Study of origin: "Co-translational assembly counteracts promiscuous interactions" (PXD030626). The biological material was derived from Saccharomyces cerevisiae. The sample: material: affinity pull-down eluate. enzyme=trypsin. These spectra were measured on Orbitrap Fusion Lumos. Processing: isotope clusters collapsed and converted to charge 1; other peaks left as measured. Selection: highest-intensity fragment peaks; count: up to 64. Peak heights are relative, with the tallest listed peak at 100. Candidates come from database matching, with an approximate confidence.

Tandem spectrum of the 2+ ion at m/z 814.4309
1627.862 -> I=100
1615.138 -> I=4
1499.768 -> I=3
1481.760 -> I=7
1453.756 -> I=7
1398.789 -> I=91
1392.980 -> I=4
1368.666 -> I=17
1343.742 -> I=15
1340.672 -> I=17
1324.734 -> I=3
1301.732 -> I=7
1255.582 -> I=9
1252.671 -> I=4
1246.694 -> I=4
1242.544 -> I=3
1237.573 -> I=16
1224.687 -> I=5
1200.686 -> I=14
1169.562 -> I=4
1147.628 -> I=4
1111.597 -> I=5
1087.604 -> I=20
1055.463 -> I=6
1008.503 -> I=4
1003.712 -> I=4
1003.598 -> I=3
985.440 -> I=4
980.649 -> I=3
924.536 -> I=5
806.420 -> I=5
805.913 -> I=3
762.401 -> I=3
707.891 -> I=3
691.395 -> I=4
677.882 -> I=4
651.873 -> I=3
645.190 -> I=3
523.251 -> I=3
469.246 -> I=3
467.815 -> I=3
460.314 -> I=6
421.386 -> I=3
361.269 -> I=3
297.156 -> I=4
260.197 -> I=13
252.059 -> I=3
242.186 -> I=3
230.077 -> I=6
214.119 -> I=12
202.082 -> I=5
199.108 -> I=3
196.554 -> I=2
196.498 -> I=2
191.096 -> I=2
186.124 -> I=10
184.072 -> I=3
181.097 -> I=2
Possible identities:
1. NDPTLYESIISLLK, carrying a sodium ion in place of a proton (+21.982 Da) at an undetermined site (prob. 90%)
Organism: Saccharomyces cerevisiae
Fragment matches: int PT-18 (181.097), int PT (199.108), a_2 (202.082), b_2 (230.077), y_2-18 (242.186), y_2 (260.197), y_4 (460.314), b_5-18 (523.251), p-17^2 (805.913), p-17^2 M+1 (806.420), y_8 (924.536), b_9 (1055.463), y_9 (1087.604), y_10 (1200.686), b_11-18 (1237.573), b_11 (1255.582), y_11 (1301.732), a_12 (1340.672), b_12 (1368.666), y_12 (1398.789), a_13 (1453.756), b_13 (1481.760), p (1627.862)